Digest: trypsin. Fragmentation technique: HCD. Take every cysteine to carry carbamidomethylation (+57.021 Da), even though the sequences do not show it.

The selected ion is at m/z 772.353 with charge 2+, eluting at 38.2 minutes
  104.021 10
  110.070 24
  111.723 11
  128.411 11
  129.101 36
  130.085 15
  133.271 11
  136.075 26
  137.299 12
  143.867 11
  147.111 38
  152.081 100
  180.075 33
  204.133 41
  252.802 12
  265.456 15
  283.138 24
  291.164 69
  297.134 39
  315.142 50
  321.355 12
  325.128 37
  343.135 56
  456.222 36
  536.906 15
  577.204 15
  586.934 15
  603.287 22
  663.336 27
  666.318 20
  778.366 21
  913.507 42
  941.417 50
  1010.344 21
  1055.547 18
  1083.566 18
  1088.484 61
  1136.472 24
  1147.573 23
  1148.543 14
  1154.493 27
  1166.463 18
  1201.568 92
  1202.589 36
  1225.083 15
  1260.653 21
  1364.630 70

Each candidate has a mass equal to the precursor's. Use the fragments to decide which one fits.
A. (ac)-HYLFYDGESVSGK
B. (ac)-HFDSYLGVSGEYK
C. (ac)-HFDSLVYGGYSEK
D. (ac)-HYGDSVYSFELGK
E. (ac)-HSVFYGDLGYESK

(ac)-HYLFYDGESVSGK, labeled A.

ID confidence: 0.99
Assignments: 110.070 [immonium H]; 129.101 [y1-H2O]; 130.085 [y1-NH3]; 136.075 [immonium Y]; 147.111 [y1]; 152.081 [a1]; 180.075 [b1]; 204.133 [y2]; 291.164 [y3]; 315.142 [a2]; 325.128 [b2-H2O]; 343.135 [b2]; 456.222 [b3]; 603.287 [b4]; 663.336 [y7]; 778.366 [y8]; 941.417 [y9]; 1088.484 [y10]; 1136.472 [b9-H2O]; 1201.568 [y11]; 1364.630 [y12]